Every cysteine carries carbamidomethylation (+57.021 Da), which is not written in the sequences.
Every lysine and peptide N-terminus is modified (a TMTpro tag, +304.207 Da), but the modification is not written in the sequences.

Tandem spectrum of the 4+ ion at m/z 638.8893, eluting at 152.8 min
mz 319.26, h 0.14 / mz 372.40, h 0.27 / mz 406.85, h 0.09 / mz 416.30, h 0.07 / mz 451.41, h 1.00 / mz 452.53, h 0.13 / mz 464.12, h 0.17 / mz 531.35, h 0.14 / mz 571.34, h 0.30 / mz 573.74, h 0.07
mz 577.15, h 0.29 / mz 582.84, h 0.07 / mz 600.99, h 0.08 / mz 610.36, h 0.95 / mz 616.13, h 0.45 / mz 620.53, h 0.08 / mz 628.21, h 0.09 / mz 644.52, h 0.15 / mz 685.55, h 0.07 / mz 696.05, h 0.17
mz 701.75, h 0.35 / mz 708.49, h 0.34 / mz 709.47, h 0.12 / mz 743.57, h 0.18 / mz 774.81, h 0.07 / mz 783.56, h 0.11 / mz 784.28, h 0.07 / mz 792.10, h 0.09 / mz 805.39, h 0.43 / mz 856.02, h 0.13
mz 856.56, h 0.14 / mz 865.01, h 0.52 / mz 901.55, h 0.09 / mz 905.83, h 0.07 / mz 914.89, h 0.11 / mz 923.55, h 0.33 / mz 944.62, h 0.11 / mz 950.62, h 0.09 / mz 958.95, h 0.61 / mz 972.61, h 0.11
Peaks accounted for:
451.41 y1 +K
319.26 y2++ +W
708.49 y3 +A
805.39 y11++
905.83 y13++ +SN
531.35 b2 +LL
644.52 b3 +I
743.57 b4 +V
944.62 b6 +SN
571.34 b8++ +PV
792.10 b12++
923.55 b14++ +YV
958.95 b15++ +A
452.53 y1 isotope
709.47 y3 isotope
Leading candidate: LLIVSNPVDILTYVAWK (good)
Modified residues: only the fixed ones; Chemical formula: C110[13C]14H200N22[15N]4O30; Theoretical neutral mass: 2551.5275 Da; Precursor mass error: +0.2 ppm; Explained intensity: 47%; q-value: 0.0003; Species: Mus musculus; Measured neutral mass: 2551.528 Da; Residues whose order the peaks leave open: L1-L2, S5-N6, P7-V8, D9-T12, Y13-V14

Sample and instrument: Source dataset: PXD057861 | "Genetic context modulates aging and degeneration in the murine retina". organism=Mus musculus. Proteins were cut into peptides with trypsin. MS instrument: Orbitrap Eclipse | fragmentation: CID. Fragment tolerance: 0.5 m/z.